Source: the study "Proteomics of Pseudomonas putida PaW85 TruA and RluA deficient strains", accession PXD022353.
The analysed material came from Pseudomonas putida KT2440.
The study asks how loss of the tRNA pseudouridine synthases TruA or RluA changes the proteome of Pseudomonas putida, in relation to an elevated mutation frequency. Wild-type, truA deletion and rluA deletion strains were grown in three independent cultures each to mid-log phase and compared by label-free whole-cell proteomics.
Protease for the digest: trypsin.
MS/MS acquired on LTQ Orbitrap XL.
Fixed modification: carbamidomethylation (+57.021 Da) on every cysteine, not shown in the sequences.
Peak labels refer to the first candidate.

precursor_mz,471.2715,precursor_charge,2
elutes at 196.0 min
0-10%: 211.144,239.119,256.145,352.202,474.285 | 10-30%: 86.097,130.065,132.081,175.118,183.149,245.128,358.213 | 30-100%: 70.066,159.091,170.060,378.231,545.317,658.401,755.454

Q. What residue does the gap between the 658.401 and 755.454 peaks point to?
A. The residue mass of proline (P) is 97.053, which matches the gap of 97.053.

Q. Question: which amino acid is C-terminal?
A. R, that is, arginine.

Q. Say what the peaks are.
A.
- 159.091: imm W
- 755.454: y(6)
- 545.317: y(4)
- 378.231: y(6)²⁺
- 658.401: y(5)
- 70.066: imm P
- 86.097: imm L/I
- 183.149: internal-PL-CO
- 175.118: y(1)
- 211.144: internal-PL
- 474.285: y(3)
- 256.145: a(2)

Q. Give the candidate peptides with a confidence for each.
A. WPLAIWR (confidence 0.99)

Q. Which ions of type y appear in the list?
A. y1, y3, y4, y5 and y6.

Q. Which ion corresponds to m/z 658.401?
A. m/z 658.401, ion y(5), the last 5 residues (LAIWR), charge 1+.

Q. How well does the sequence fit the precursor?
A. Referenced to the computed m/z of 471.2714, the error is +0.1 ppm.

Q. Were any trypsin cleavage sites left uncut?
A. No, none.